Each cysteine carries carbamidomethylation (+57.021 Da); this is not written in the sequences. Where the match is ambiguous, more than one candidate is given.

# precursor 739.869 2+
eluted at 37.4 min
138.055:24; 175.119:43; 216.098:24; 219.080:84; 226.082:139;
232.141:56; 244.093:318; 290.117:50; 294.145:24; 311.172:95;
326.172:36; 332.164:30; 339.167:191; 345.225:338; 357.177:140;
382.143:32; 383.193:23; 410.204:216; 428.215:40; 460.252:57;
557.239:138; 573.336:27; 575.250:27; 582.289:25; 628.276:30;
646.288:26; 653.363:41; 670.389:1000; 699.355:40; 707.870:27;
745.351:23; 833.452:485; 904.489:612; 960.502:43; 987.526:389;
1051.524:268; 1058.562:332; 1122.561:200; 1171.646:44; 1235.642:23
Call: ENLAM[Oxidation]AYPLDLGR
Assignment confidence: firm
Close rivals: none in contention
Bond coverage: 11 of 12
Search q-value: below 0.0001
Protein: Uncharacterized protein (Fjoh_0609, A5FMC3)
Position in protein: 232-244
Precursor neutral mass: 1477.723 Da
Stretches of unproven order: E1-N2
Peak annotations:
y(1): 175.119
a(2): 216.098
AM[Oxidation] internal: 219.080
b(2)-H2O: 226.082
y(2): 232.141
b(2): 244.093
AM[Oxidation]A internal: 290.117
PLD internal: 326.172
LAM[Oxidation] internal: 332.164
b(3)-H2O: 339.167
y(3): 345.225
b(3): 357.177
M[Oxidation]AY internal: 382.143
b(4)-H2O: 410.204
b(4): 428.215
y(4): 460.252
b(5)-H2O: 557.239
y(5): 573.336
b(5): 575.250
b(6)-CH4SO: 582.289
b(6)-H2O: 628.276
b(6): 646.288
y(6)-NH3: 653.363
y(6): 670.389
parent-CH4SO++: 707.870
b(7)-CH4SO: 745.351
y(7): 833.452
y(8): 904.489
y(9)-CH4SO: 987.526
y(9): 1051.524
y(10)-CH4SO: 1058.562
y(10): 1122.561
y(11)-CH4SO: 1171.646
y(11): 1235.642

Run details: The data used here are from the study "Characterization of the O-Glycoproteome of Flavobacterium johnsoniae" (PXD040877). Biological source: Flavobacterium johnsoniae UW101. Sample conditions: strain: UW101; extract: SDS-PAGE gel bands, trypsin digest. Digestion: trypsin. Mass spectrometer: Orbitrap Fusion Lumos.